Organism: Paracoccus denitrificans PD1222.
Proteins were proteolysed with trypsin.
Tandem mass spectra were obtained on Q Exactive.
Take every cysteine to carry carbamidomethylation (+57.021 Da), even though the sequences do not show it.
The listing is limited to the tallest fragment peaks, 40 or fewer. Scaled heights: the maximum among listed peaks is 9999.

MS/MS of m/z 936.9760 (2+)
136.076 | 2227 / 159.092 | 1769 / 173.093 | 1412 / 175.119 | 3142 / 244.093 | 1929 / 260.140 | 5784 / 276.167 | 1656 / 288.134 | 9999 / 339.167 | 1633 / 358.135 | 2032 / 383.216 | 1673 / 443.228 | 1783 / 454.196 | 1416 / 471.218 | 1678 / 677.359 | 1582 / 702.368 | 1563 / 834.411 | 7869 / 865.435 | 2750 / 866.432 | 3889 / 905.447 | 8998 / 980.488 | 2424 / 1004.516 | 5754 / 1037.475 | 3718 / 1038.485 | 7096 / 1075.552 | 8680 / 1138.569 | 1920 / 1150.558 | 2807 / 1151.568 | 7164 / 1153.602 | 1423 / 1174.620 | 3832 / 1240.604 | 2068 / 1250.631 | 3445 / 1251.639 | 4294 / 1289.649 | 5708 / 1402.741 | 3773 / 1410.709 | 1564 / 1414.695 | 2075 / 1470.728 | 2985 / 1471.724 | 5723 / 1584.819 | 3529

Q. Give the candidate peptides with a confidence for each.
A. DQGGLLDVAVAPNFAETR, 0.99

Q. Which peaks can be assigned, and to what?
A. 175.119 y1; 244.093 b2; 276.167 y2; 358.135 b4; 443.228 a5; 454.196 b5-NH3; 471.218 b5; 834.411 y7; 905.447 y8; 1004.516 y9; 1075.552 y10; 1174.620 y11; 1250.631 b13; 1251.639 b13+i; 1289.649 y12; 1402.741 y13